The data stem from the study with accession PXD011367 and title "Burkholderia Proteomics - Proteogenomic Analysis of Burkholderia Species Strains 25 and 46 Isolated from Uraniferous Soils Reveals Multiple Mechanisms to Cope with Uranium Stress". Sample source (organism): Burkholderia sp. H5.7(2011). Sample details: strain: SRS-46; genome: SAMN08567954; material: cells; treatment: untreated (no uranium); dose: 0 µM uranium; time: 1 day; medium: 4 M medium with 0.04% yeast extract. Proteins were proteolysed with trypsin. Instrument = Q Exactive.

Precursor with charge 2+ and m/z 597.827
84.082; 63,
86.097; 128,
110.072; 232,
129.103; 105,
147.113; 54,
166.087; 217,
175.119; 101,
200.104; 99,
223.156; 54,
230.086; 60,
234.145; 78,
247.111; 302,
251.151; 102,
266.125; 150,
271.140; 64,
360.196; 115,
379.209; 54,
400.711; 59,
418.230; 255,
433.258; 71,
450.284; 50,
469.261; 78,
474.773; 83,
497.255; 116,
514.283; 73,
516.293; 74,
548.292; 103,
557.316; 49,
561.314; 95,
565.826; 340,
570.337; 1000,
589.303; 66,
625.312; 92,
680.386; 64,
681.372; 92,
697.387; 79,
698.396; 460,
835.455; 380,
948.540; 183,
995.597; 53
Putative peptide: VM[Oxidation]IHQPLGGAR (99%)
Mods: oxidation on M2
Elemental formula: C51H87N17O14S
Intensity explained: 79%
Backbone bonds with an ion: 7 of 10
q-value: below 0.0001
Neutral mass: 1193.639 Da
Fragment annotation: L/I immonium 86.10 | H immonium 110.07 | y1 175.12 | internal-IH-CO 223.16 | b2 247.11 | internal-IH 251.15 | internal-HQ 266.13 | b3 360.20 | internal-IHQ 379.21 | b7++ 418.23 | b4-CH4SO 433.26 | a4 469.26 | y9++ 474.77 | b4 497.26 | y10-CH4SO++ 516.29 | y10++ 548.29 | b5-CH4SO 561.31 | p-CH4SO++ 565.83 | y6 570.34 | b5 625.31 | y7-NH3 681.37 | y7 698.40 | b7 835.46 | y9 948.54